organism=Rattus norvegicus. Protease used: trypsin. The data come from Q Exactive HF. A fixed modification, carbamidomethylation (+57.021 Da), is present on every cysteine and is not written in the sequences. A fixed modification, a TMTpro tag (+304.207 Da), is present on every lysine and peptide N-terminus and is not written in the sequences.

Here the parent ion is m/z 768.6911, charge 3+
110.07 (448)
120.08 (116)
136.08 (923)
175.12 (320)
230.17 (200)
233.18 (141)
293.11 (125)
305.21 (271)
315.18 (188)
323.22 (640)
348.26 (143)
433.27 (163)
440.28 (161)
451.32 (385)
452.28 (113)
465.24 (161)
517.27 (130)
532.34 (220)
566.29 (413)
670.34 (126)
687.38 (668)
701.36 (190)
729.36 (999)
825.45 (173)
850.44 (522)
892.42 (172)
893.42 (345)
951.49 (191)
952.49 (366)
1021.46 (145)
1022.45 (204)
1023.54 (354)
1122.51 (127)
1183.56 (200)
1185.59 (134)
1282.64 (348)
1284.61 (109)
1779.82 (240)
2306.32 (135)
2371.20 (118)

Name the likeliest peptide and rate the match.
CTYYETCATYGLNVER (99%)

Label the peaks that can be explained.
immonium Y = 136.08 | y1 = 175.12 | YE internal = 293.11 | intact tag = 305.21 | b1 = 465.24 | y4 = 517.27 | b2 = 566.29 | y6 = 687.38 | a3 = 701.36 | b3 = 729.36 | y7 = 850.44 | b4 = 892.42 | y8 = 951.49 | b5 = 1021.46 | b6 = 1122.51

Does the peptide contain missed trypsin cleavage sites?
Missed sites: 0.